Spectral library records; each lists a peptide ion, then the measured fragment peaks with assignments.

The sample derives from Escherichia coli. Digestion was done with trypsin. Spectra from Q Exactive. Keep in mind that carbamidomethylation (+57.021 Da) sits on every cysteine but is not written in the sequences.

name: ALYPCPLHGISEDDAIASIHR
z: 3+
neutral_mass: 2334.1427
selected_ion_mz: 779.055
productMz: [2342.968, 2327.209, 2291.946, 1784.784, 1521.744, 1383.688, 1326.663, 1213.579, 1127.548, 1081.006, 1076.019, 997.506, 994.486, 975.684, 945.958, 882.479, 865.947, 858.117, 767.453, 761.380, 760.876, 718.349, 696.415, 663.327, 662.309, 646.781, 611.763, 605.286, 583.331, 548.939, 518.309, 512.294, 468.891, 468.229, 443.208, 425.262, 422.710, 348.192, 331.657, 320.657, 312.178, 308.171, 304.830, 303.170, 295.151, 290.161, 288.062, 279.146, 276.320, 258.091, 252.145, 230.838, 230.095, 210.065, 210.059, 195.088, 185.129, 175.119, 157.134, 156.077, 136.076, 120.405, 115.087, 110.072]
y: [2.4, 3.0, 2.8, 2.4, 3.8, 11.5, 2.5, 7.2, 2.6, 2.3, 3.8, 3.7, 22.5, 2.5, 5.1, 8.8, 11.1, 2.3, 8.2, 3.7, 3.0, 2.4, 7.1, 5.3, 4.2, 4.5, 2.5, 5.0, 26.5, 2.8, 3.4, 10.3, 2.5, 3.7, 2.5, 3.4, 2.6, 6.0, 3.0, 2.3, 5.5, 4.0, 4.2, 4.7, 2.7, 2.4, 2.4, 2.6, 2.3, 13.0, 3.4, 2.3, 10.2, 3.3, 13.0, 2.8, 24.9, 15.4, 33.4, 2.3, 100.0, 2.3, 3.7, 19.4]
ann: [null, null, null, null, null, "y13", "y12", "y11", null, null, "y19++", "y9", "y18++", null, "y17++", "y8", "y16++", null, "y7", "y14++ isotope", "y14++", null, "y6", "y18+++", "internal PCPLHG", null, null, "internal PCPLH", "y5", null, "internal PLHGI", "y4", null, "internal PCPL", null, "y3", null, "b3", null, null, "y2", "internal LHG", null, null, "y2-NH3", null, null, null, null, "internal PC", null, null, "internal PC-CO", null, null, "internal HG", "b2", "y1", "a2", null, "Y immonium", null, null, "H immonium"]
Conf.: 0.99

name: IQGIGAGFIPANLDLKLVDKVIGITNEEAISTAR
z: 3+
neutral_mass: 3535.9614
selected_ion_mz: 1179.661
productMz: [1929.065, 1815.984, 1716.913, 1648.916, 1648.417, 1633.336, 1601.882, 1583.303, 1563.368, 1551.798, 1535.356, 1533.768, 1502.275, 1499.333, 1477.225, 1474.778, 1473.795, 1470.823, 1404.700, 1397.293, 1374.720, 1340.749, 1332.744, 1306.775, 1261.635, 1233.629, 1207.698, 1204.615, 1196.615, 1158.581, 1137.250, 1091.534, 1085.623, 1019.213, 1001.201, 973.207, 964.580, 955.199, 857.491, 855.941, 839.478, 744.406, 616.344, 588.353, 511.252, 458.308, 446.240, 412.255, 410.203, 384.260, 372.166, 356.191, 339.166, 299.171, 242.150, 209.103, 148.144, 148.133, 148.127, 148.122, 148.110, 148.104, 148.098, 148.093]
y: [14.7, 9.9, 20.3, 36.2, 15.5, 7.7, 18.1, 7.8, 36.1, 9.5, 12.9, 11.0, 7.6, 28.0, 10.4, 7.3, 10.0, 19.8, 7.9, 19.5, 25.2, 100.0, 8.9, 8.8, 41.3, 10.8, 7.3, 8.3, 10.0, 7.7, 7.4, 21.4, 10.5, 54.2, 14.0, 17.9, 10.9, 7.4, 9.5, 8.2, 8.2, 20.1, 7.3, 7.6, 12.5, 11.9, 11.0, 7.8, 10.0, 17.3, 18.1, 8.3, 12.4, 62.0, 24.5, 11.9, 9.3, 15.6, 13.1, 29.8, 14.3, 16.0, 8.9, 7.9]
ann: ["y18", "y17", "y16", "y32++ isotope", "y32++", null, "y15", null, "y30++", null, null, null, null, "y28++", null, null, "y14", "y27++", null, "y26++", "y13", "y25++", null, null, "y12", null, null, "y11", null, null, null, "y10", "y20++", null, null, null, null, null, "b9", null, "b9-H2O", "b8", null, null, "internal PANLD", null, null, "b4", null, "a4", null, "internal QGIG", null, "b3", "b2", null, null, null, null, null, null, null, null, null]
Conf.: 0.99

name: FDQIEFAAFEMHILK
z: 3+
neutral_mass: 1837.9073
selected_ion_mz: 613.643
productMz: [1335.667, 1206.630, 1076.482, 1059.564, 988.532, 917.492, 806.364, 786.426, 770.421, 658.301, 641.380, 633.286, 616.255, 545.217, 520.608, 511.233, 510.340, 486.219, 459.249, 398.149, 391.161, 382.191, 354.166, 348.155, 330.145, 280.129, 277.118, 269.106, 263.103, 260.197, 253.093, 251.150, 249.123, 244.093, 243.134, 242.150, 235.108, 231.113, 225.123, 223.155, 219.113, 217.097, 215.139, 214.155, 207.113, 197.128, 196.144, 191.118, 175.119, 174.055, 169.134, 147.113, 143.082, 136.076, 133.061, 130.086, 129.102, 129.066, 120.081, 116.071, 110.072, 103.055, 102.055, 101.071]
y: [2.4, 2.0, 1.8, 4.0, 6.5, 7.9, 2.0, 1.9, 3.5, 2.1, 3.5, 1.7, 4.2, 3.3, 1.9, 1.8, 3.3, 1.8, 2.1, 5.0, 8.3, 2.3, 2.7, 2.1, 4.2, 2.3, 4.9, 4.6, 7.2, 4.8, 1.7, 4.5, 6.6, 9.2, 4.4, 1.9, 8.6, 2.0, 2.9, 4.2, 4.6, 7.6, 3.2, 3.8, 1.8, 8.4, 1.6, 5.4, 2.5, 2.1, 2.0, 8.0, 1.7, 2.6, 2.7, 5.1, 5.0, 2.2, 100.0, 1.6, 16.2, 5.6, 2.9, 13.8]
ann: ["y11", "y10", null, "y9", "y8", "y7", null, null, "y6", null, "y5", "b5", "b5-NH3", "internal FEMH", null, "internal EMHI", "y4", "internal DQIE", "y7++", "internal EMH", "b3", "internal MHI", null, "internal EFA", "internal EFA-H2O", null, "internal EF", "internal MH", "b2", "y2", null, "internal HI", "internal EF-CO", "internal DQ", "internal IE", "internal QI", "a2", null, "internal IE-H2O", "internal HI-CO", "internal FA", null, "internal IE-CO", "internal QI-CO", null, null, null, "internal FA-CO", null, null, null, "y1", "internal AA", null, null, "y1-NH3", "y1-H2O", null, "F immonium", null, "H immonium", null, "E immonium", "Q immonium"]
Conf.: 0.99